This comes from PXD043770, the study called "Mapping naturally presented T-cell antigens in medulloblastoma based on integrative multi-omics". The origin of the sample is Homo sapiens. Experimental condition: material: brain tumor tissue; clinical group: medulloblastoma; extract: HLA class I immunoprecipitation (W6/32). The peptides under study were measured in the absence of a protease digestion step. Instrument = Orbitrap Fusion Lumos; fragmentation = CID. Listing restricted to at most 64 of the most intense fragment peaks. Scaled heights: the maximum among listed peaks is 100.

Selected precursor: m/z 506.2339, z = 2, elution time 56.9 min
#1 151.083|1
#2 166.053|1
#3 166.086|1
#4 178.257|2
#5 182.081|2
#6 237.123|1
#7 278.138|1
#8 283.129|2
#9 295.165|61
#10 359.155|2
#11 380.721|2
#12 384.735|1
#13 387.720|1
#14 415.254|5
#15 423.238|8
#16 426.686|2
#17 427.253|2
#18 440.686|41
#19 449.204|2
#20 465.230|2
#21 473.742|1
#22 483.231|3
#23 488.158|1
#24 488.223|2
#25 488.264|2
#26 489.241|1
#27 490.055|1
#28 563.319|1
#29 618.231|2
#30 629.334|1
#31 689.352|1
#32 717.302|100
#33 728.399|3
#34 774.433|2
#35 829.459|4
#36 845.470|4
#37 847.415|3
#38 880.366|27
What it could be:
- HFDM(ox)AVYL (highly likely, 90%)
Mods: oxidation on M4; Formula: C47H66N10O13S; Calculated monoisotopic mass: 1010.4532 Da; Mass error: +0.1 ppm; Bonds covered: 3 of 7
Marked peaks:
#1 151.083|1 "unknown"
#2 166.053|1 "unknown"
#3 166.086|1 "unknown"
#4 178.257|2 "unknown"
#5 182.081|2 "unknown"
#6 237.123|1 "unknown"
#7 278.138|1 "unknown"
#8 283.129|2 "unknown"
#9 295.165|61 "y2"
#10 359.155|2 "b6^2"
#11 380.721|2 "unknown"
#12 384.735|1 "unknown"
#13 387.720|1 "unknown"
#14 415.254|5 "unknown"
#15 423.238|8 "unknown"
#16 426.686|2 "unknown"
#17 427.253|2 "unknown"
#18 440.686|41 "b7^2"
#19 449.204|2 "unknown"
#20 465.230|2 "unknown"
#21 473.742|1 "unknown"
#22 483.231|3 "unknown"
#23 488.158|1 "unknown"
#24 488.223|2 "unknown"
#25 488.264|2 "unknown"
#26 489.241|1 "unknown"
#27 490.055|1 "unknown"
#28 563.319|1 "unknown"
#29 618.231|2 "b5"
#30 629.334|1 "unknown"
#31 689.352|1 "unknown"
#32 717.302|100 "b6"
#33 728.399|3 "unknown"
#34 774.433|2 "unknown"
#35 829.459|4 "unknown"
#36 845.470|4 "unknown"
#37 847.415|3 "unknown"
#38 880.366|27 "b7"